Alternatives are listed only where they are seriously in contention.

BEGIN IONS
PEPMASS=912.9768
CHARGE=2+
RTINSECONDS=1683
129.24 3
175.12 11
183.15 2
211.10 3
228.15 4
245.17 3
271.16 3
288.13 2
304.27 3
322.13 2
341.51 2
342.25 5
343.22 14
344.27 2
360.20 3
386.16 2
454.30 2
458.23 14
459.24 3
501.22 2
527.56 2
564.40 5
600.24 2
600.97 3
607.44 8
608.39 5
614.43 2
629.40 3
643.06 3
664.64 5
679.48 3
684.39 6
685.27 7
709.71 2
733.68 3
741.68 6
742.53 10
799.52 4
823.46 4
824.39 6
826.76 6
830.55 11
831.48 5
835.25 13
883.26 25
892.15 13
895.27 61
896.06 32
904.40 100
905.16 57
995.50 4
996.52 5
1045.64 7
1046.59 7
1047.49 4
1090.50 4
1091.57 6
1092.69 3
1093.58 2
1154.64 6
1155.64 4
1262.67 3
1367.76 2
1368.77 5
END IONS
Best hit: ARDDGRPLHAEVGYIR
Conf.: very likely
PTMs: none
Formula: C78H125N27O24
Error: -0.0 ppm
Matched intensity: 33%
Backbone bonds with an ion: 7 of 15
Protein: Peroxynitrite isomerase 1 (MSMEG_6574, A0R6J8)
Matched peaks: 175.12: y1; 211.10: b2-NH3; 228.15: b2; 271.16: y2-NH3; 288.13: y2; 343.22: b3; 458.23: b4; 459.24: b4 13C; 607.44: y5; 684.39: y12^2+; 799.52: y14^2+; 904.40: prec-H2O^2+; 1154.64: y10; 1155.64: y10 13C; 1367.76: y12

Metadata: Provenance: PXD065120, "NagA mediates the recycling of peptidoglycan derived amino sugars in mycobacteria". Sample: Mycolicibacterium smegmatis. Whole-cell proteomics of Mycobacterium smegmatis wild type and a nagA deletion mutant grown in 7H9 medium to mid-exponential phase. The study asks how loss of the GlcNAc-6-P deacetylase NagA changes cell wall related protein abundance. Sample details: material: whole cells; medium: Middlebrook 7H9; time: mid-exponential phase (OD600 0.8); genotype: wild type. The sample was digested using trypsin. Source instrument: Orbitrap Fusion. Expect fragment mass errors of up to 0.5 m/z.